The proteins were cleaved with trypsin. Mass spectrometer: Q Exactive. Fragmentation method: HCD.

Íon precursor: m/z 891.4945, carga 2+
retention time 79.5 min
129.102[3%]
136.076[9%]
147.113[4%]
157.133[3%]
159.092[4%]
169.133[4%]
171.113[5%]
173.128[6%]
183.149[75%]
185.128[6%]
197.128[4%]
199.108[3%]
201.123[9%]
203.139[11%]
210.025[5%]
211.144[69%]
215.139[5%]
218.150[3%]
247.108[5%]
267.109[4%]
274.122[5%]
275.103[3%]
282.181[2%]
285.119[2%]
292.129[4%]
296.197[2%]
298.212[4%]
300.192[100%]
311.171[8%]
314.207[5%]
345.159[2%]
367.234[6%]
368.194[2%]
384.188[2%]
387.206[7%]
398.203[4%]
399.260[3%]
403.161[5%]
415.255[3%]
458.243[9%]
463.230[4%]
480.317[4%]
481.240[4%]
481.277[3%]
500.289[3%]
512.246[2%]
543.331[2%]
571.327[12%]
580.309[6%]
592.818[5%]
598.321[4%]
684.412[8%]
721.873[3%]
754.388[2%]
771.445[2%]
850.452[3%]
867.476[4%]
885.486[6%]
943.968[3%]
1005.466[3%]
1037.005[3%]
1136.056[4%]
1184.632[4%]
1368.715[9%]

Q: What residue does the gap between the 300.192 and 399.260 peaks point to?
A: Measured gap 99.068 versus residue mass 99.068: a match to valine (V).

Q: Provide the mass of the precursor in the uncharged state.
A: First m/z − 1.00728, then × 2: 1780.974 Da.

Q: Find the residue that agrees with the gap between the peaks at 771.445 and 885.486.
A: The two peaks differ by 114.041; this matches asparagine (N), residue mass 114.043.

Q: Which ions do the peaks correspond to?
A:
| m/z | ion |
|---|---|
| 203.14 | y2 |
| 300.19 | y3 |
| 399.26 | y4 |
| 185.13 | b2 |
| 298.21 | b3 |
| 458.24 | b4 |
| 571.33 | b5 |
| 684.41 | b6 |
| 771.45 | b7 |
| 885.49 | b8 |
| 282.18 | y3-H2O |
| 867.48 | b8-H2O |
| 157.13 | a2 |
| 543.33 | a5 |
| 296.20 | int(IIS-H2O) |
| 311.17 | int(NPV) |
| 314.21 | int(IIS) |
| 387.21 | int(IIC(cam)) |
| 398.20 | int(SNPV) |
| 500.29 | int(IIC(cam)I) |
| 598.32 | int(PVNSTV) |

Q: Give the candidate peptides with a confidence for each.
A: AIIC(cam)IISNPVNSTVPIA
How sure: high, 99%

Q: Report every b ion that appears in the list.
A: b2, b3, b4, b5, b6, b7 and b8.

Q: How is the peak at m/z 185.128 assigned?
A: The ion at m/z 185.128 is b2, corresponding to the first 2 residues (AI), charge 1+.

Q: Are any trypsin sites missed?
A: The peptide contains none.